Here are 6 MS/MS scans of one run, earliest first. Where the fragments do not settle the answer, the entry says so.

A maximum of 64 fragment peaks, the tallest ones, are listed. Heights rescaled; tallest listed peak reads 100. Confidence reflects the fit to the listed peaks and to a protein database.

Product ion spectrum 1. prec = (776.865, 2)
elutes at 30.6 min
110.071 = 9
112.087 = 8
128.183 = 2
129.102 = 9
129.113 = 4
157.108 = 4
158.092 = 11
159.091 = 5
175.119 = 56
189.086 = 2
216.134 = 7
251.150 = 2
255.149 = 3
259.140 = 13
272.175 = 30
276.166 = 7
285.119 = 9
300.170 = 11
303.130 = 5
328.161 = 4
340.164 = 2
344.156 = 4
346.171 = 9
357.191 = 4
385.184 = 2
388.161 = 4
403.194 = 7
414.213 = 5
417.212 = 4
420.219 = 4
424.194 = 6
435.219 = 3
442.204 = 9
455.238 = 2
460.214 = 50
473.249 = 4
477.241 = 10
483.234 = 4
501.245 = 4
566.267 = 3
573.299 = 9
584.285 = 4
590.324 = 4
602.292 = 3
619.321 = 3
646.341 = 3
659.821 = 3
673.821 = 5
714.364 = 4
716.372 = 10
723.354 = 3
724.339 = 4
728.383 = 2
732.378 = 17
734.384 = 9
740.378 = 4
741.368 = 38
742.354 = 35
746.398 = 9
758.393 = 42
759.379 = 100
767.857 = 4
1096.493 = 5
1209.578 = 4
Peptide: no peptide assigned

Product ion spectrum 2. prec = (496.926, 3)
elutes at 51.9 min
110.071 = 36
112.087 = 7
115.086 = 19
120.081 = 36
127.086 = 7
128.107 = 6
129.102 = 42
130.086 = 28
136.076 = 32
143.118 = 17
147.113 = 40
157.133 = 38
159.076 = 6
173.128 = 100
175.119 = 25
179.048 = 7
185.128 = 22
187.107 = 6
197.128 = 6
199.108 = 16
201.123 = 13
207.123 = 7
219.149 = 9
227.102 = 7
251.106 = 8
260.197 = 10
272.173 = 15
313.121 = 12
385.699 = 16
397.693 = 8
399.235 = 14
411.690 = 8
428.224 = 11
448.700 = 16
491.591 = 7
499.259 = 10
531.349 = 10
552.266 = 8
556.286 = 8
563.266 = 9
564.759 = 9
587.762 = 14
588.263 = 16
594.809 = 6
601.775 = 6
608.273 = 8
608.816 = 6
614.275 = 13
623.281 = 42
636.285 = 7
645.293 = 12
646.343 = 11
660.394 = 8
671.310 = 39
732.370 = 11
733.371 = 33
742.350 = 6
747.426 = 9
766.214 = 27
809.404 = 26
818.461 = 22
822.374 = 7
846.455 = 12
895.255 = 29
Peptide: [Carbamidomethyl]-RDVAGDASESALLK [0.65]; alternatively RD[Carbamidomethyl]VAGDASESALLK [0.05]
Same sequence; the site is what is uncertain.
Explained peaks, assuming the first: 147.113 -> y1, 260.197 -> y2, 531.349 -> y5, 660.394 -> y6, 747.426 -> y7, 818.461 -> y8, 428.224 -> b3, 499.259 -> b4, 556.286 -> b5, 671.310 -> b6, 742.350 -> b7, 129.102 -> y1-H2O, 130.086 -> y1-NH3, 112.087 -> Imm-R-NH3

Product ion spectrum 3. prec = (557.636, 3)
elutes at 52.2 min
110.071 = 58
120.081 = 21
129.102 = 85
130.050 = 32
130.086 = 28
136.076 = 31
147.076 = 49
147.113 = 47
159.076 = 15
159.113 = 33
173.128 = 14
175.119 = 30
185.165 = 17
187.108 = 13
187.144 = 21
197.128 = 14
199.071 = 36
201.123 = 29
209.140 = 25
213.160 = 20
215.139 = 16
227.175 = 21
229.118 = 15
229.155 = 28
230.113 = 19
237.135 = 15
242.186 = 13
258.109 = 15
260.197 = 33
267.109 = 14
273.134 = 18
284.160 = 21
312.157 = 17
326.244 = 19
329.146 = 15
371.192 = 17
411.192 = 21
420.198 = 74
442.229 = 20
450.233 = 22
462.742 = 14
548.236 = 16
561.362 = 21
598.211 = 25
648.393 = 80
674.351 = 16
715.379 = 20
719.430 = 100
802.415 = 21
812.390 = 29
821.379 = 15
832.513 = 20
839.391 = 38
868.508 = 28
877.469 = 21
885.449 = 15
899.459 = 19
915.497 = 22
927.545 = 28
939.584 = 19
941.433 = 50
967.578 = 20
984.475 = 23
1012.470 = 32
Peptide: IKHEDTN[Deamidated]LASSTIIK [0.95]
Explained peaks: 147.113 -> y1, 260.197 -> y2, 187.144 -> y3 2+, 561.362 -> y5, 648.393 -> y6, 719.430 -> y7, 832.513 -> y8, 242.186 -> b2, 312.157 -> b5 2+, 839.391 -> b7, 420.198 -> b7 2+, 129.102 -> y1-H2O, 130.086 -> y1-NH3, 229.155 -> y4-NH3 2+, 821.379 -> b7-H2O, 411.192 -> b7-H2O 2+, 110.071 -> Imm-H

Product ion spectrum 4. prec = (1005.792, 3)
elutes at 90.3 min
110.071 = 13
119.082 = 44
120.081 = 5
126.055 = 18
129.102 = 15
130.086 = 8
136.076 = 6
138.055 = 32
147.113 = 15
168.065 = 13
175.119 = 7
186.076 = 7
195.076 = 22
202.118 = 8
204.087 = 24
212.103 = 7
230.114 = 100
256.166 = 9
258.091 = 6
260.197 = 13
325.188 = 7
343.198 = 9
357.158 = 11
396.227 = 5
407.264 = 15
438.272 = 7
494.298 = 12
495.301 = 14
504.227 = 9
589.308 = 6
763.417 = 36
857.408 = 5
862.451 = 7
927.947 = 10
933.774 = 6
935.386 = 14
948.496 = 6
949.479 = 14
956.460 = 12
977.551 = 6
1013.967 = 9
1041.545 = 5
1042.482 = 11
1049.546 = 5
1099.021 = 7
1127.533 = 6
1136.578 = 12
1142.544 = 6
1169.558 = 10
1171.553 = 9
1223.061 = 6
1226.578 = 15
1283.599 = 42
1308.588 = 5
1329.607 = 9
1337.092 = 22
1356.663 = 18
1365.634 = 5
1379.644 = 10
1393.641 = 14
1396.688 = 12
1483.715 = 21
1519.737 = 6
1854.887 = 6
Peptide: TQLGDC[Carbamidomethyl]SGIGDPTH[Carbamidomethyl]YGYSTGQPC[Carbamidomethyl]VFIK [0.65]; alternatively TQLGDC[Carbamidomethyl]SGIGD[Carbamidomethyl]PTHYGYSTGQPC[Carbamidomethyl]VFIK [0.05]
Same sequence; the site is what is uncertain.
Explained peaks, assuming the first: 147.113 -> y1, 260.197 -> y2, 407.264 -> y3, 763.417 -> y6, 948.496 -> y8, 1049.546 -> y9, 1136.578 -> y10, 1356.663 -> y12, 1519.737 -> y13, 857.408 -> y14 2+, 956.460 -> y16 2+, 1013.967 -> y17 2+, 1042.482 -> y18 2+, 1099.021 -> y19 2+, 1127.533 -> y20 2+, 1308.588 -> y23 2+, 1337.092 -> y24 2+, 1393.641 -> y25 2+, 230.114 -> b2, 343.198 -> b3, 129.102 -> y1-H2O, 130.086 -> y1-NH3, 212.103 -> b2-H2O, 325.188 -> b3-H2O, 202.118 -> a2, 258.091 -> internal PC[Carbamidomethyl], 357.158 -> internal PC[Carbamidomethyl]V, 504.227 -> internal PC[Carbamidomethyl]VF, 110.071 -> Imm-H, 120.081 -> Imm-F, 136.076 -> Imm-Y

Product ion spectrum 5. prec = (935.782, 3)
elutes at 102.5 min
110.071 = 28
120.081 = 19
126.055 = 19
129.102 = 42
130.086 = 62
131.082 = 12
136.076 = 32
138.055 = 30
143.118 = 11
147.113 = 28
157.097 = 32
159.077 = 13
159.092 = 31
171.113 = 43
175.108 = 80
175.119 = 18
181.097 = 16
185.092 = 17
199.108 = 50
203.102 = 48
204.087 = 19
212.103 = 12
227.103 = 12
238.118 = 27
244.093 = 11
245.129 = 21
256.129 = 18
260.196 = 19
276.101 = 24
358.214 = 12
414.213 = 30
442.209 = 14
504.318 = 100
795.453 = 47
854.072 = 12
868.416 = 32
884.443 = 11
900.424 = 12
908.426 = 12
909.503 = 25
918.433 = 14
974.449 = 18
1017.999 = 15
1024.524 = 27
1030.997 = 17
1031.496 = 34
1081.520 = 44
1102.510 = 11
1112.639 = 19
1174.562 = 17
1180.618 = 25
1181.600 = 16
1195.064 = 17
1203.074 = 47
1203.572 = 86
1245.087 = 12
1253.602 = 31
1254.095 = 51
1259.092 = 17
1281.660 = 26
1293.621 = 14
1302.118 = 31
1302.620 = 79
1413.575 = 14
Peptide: TTPTGWTLDQC[Carbamidomethyl]IQTGVDNPGHPFIK with a sodium ion in place of a proton (+21.982 Da); the site is not settled [0.90]
Explained peaks: 147.113 -> y1, 260.196 -> y2, 504.318 -> y4, 795.453 -> y7, 909.503 -> y8, 1024.524 -> y9, 1180.618 -> y11, 1281.660 -> y12, 974.449 -> y17 2+, 1030.997 -> y18 2+, 1081.520 -> y19 2+, 1174.562 -> y20 2+, 1203.074 -> y21 2+, 1253.602 -> y22 2+, 1302.118 -> y23 2+, 868.416 -> y23 3+, 203.102 -> b2, 129.102 -> y1-H2O, 130.086 -> y1-NH3, 1245.087 -> y22-NH3 2+, 1293.621 -> y23-NH3 2+, 185.092 -> b2-H2O, 175.108 -> a2, 131.082 -> internal TG-CO, 157.097 -> internal GV, 159.077 -> internal TG, 171.113 -> internal TP-CO, 181.097 -> internal TP-H2O, 199.108 -> internal TP, 212.103 -> internal NP, 238.118 -> internal PTG-H2O, 245.129 -> internal PF, 256.129 -> internal PTG, 358.214 -> internal PFI, 442.209 -> internal PTGW, 110.071 -> Imm-H, 120.081 -> Imm-F, 159.092 -> Imm-W, 1031.496 -> y18 2+ isotope, 1203.572 -> y21 2+ isotope, 1254.095 -> y22 2+ isotope, 1302.620 -> y23 2+ isotope

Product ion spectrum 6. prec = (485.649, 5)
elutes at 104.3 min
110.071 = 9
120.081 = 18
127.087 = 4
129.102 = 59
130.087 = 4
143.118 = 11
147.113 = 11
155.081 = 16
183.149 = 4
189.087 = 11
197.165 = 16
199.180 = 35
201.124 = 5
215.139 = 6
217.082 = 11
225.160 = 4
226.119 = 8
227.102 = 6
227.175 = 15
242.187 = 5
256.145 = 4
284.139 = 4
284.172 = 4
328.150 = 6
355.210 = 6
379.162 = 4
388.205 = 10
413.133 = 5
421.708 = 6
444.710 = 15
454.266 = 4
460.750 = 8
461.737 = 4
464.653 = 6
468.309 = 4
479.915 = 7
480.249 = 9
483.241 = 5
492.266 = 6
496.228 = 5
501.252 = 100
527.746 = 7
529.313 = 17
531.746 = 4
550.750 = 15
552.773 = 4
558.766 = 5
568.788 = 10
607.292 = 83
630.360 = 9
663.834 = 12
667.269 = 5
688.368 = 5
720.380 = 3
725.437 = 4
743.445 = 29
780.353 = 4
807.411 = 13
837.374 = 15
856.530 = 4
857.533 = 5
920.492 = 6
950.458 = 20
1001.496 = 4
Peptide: [Carbamidomethyl]-AVEHLDDLPGALSELSDLHAHK [0.30]; alternatively AVEH[Carbamidomethyl]LDDLPGALSELSDLHAHK [0.30]
Same sequence; the site is what is uncertain.
Explained peaks, assuming the first: 147.113 -> y1, 284.172 -> y2, 355.210 -> y3, 492.266 -> y4, 720.380 -> y6, 807.411 -> y7, 920.492 -> y8, 460.750 -> y8 2+, 568.788 -> y10 2+, 837.374 -> b7, 950.458 -> b8, 552.773 -> b10 2+, 129.102 -> y1-H2O, 130.087 -> y1-NH3, 110.071 -> Imm-H

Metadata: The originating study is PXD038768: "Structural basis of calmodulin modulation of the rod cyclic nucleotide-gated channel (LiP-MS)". Sample source (organism): Bos taurus. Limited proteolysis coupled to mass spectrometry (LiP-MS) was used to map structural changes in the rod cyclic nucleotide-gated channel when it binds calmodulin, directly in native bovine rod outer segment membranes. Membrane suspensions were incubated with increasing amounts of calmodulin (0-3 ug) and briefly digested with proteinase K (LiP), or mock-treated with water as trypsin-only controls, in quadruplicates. Rod outer segments in LiP buffer, calmodulin titration, 5 min proteinase K or water, boiled, deoxycholate, TCEP/iodoacetamide, trypsin/Lys-C, C18 cleanup; Easy-nLC 1200 C18 120 min gradient, Orbitrap Exploris 480, 41-window DIA; pooled DDA for library. Recorded for this sample: material: rod outer segment membranes. The digest was prepared with trypsin. These are HCD spectra acquired on Orbitrap Exploris 480.